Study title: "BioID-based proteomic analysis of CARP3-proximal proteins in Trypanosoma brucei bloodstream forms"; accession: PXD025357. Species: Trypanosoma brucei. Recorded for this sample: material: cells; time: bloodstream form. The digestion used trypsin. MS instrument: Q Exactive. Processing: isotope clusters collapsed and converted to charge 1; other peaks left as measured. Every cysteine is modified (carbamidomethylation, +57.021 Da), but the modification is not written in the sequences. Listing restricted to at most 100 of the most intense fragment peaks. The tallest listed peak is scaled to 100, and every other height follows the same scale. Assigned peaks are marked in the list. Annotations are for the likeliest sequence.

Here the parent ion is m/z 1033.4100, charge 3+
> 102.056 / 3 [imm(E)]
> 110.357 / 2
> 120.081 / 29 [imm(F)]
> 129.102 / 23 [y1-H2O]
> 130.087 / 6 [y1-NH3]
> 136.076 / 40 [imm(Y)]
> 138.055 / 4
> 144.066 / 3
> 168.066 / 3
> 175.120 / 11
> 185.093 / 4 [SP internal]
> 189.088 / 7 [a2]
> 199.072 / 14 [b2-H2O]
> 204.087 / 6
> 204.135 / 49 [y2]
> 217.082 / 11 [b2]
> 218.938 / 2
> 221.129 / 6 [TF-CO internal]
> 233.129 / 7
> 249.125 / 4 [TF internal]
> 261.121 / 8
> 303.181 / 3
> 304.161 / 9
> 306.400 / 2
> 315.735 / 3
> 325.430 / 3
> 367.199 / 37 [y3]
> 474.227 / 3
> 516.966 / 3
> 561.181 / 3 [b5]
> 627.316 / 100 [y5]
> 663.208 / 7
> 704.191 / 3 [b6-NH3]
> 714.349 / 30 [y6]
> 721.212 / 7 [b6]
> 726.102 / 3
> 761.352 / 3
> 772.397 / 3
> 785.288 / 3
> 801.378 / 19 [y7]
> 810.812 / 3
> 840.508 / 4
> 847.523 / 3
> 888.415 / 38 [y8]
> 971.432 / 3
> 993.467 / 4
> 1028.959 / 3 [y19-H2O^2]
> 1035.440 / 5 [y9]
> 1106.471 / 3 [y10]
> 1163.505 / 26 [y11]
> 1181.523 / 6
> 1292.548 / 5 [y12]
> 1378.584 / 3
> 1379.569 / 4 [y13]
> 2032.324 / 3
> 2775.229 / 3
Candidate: DTDDNCSESGLYTFNSEGAM[+15.9949]SSSPYYGK
Posterior probability: 0.99
Modified residues: oxidation on M20; Calculated mass: 3097.2077 Da; Matched intensity: 79%; Bonds covered: 14 of 27; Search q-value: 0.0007; Observed mass: 3097.208 Da